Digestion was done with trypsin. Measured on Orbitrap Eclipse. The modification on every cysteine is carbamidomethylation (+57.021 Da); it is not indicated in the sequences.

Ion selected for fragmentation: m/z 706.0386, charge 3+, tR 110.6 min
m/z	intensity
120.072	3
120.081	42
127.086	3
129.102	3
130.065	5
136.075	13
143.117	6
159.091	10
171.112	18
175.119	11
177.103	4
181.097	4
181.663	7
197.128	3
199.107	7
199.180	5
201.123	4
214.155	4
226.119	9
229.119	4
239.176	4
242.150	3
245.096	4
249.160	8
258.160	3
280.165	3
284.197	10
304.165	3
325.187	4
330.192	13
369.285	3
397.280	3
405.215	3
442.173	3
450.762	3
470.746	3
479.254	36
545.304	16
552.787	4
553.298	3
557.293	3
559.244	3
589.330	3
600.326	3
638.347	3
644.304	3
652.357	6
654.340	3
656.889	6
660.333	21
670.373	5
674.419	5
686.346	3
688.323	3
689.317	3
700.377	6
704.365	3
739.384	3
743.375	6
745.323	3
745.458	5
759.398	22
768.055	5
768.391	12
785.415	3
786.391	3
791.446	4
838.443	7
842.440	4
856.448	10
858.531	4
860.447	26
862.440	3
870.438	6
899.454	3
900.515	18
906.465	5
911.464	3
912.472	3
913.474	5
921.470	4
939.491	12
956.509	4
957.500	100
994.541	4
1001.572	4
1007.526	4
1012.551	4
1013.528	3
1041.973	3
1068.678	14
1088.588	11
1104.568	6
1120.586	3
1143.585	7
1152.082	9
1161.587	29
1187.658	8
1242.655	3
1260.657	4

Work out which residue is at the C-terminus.
Arginine (R).

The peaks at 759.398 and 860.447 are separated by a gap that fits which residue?
Observed difference: 101.049. Matching residue: threonine (T). Residue mass: 101.048.

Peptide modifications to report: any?
No.

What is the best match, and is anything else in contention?
VALIDGTWVGFPTVDQIER (very strong, 99%)

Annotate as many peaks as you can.
y8 at 957.500, Imm-F at 120.081, y8(2+) at 479.254, y10 at 1161.587, y7 at 860.447, y6 at 759.398, y5 at 660.333, b2 at 171.112, y4 at 545.304, y8-H2O at 939.491, y1 at 175.119, b3 at 284.197, b8 at 856.448, Imm-W at 159.091, y10-H2O at 1143.585, b8-H2O at 838.443, int. PT at 199.107, a2 at 143.117, y9 at 1104.568, b7 at 670.373, int. QI-CO at 214.155, y9(2+) at 552.787, int. ID at 229.119, int. TV at 201.123, y11 at 1260.657, b10 at 1012.551, int. PT-H2O at 181.097, b10-H2O at 994.541, y7-H2O at 842.440, int. QI at 242.150, y11-H2O at 1242.655, y2 at 304.165, a4 at 369.285, b4 at 397.280

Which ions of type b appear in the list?
b2, b3, b4, b7, b8 and b10.